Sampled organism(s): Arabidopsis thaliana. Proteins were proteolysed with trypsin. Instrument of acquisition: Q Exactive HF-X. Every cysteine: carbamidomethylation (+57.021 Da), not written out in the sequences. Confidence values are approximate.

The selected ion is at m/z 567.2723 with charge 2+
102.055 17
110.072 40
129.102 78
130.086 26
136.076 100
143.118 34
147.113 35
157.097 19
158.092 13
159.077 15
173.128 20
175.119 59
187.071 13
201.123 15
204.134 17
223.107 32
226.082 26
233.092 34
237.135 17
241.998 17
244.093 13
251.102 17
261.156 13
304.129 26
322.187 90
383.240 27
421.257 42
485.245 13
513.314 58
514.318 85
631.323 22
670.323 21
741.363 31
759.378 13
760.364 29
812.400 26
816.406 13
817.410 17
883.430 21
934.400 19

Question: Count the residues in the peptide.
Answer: Number of residues: 11.

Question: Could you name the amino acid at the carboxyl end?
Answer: Lysine (K).

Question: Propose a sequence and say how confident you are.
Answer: YSAAANASHNK (99%)

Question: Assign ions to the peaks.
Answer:
110.072	imm. H
129.102	y1-H2O
130.086	y1-NH3
136.076	imm. Y
147.113	y1
223.107	a2
233.092	b2-H2O
251.102	b2
261.156	y2
304.129	b3-H2O
485.245	y4
670.323	y6
741.363	y7
812.400	y8
883.430	y9

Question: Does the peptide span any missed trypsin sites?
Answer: There are none.